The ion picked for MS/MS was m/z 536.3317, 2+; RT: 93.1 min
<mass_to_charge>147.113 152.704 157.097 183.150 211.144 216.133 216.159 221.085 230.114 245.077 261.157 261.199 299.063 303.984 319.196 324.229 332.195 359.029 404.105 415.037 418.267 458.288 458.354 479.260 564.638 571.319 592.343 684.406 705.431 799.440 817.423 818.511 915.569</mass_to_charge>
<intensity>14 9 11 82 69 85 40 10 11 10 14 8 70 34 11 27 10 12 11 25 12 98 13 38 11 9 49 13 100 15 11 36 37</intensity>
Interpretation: GVPLLIFANK 0.99
PTMs: none
Chemical formula: C52H86N12O12
Calculated mass: 1070.6488 Da
Precursor mass error: +0.0 ppm
Matched intensity: 58%
Cleavages seen: 8 of 9
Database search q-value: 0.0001
Protein match: ADP-ribosylation factor-like protein 3 (arl3l1, Q6PC92)
Location: 123-132
Protein's organism: Danio rerio
Precursor neutral mass: 1070.649 Da
Residues whose order the peaks leave open: G1-V2
Labelled peaks:
- 705.431: y6
- 458.288: y8(2+)
- 183.150: int PL-28
- 211.144: int PL
- 592.343: y5
- 479.260: y4
- 915.569: y8
- 818.511: y7
- 324.229: int PLL
- 261.157: y2
- 147.113: y1
- 157.097: b2
- 332.195: y3

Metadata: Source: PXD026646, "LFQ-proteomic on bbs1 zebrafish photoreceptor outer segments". Source organism: Danio rerio. Conditions of this sample: material: photoreceptor outer segments (retina); genotype: bbs1 knockout; time: adult, 5 months; extract: sucrose gradient enriched outer segments. enzyme=trypsin. Recorded with HCD fragmentation (instrument: Q Exactive HF).